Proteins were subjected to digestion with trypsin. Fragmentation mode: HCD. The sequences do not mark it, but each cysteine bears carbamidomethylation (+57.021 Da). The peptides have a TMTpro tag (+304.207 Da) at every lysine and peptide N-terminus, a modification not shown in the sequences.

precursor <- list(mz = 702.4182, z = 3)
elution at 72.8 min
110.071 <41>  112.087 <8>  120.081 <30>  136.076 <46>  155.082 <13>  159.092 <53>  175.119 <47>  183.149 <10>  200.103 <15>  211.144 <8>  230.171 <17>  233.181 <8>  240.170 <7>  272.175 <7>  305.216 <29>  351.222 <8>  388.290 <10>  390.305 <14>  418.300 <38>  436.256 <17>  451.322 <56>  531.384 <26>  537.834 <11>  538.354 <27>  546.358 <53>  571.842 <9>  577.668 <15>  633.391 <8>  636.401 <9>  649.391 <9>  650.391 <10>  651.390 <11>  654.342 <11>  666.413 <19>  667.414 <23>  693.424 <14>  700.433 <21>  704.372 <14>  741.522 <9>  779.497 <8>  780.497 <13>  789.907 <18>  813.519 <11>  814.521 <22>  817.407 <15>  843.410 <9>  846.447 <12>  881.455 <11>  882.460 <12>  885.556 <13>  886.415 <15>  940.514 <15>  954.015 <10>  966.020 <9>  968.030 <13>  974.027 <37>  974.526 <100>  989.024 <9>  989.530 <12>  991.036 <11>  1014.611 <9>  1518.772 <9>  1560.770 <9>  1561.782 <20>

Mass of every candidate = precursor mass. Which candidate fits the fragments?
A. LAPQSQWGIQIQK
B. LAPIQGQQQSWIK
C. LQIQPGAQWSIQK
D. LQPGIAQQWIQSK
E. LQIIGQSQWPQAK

D fits best. Count the b and y ions that match: 2 for A, 2 for B, 4 for C, 8 for D and 3 for E.

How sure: high
Peaks accounted for: 159.092 -> imm. W | 305.216 -> tag ion | 390.305 -> a1+ | 418.300 -> b1+ | 451.322 -> y1+ | 538.354 -> y2+ | 546.358 -> b2+ | 649.391 -> y3-NH3+ | 666.413 -> y3+ | 700.433 -> b4+ | 779.497 -> y4+ | 813.519 -> b5+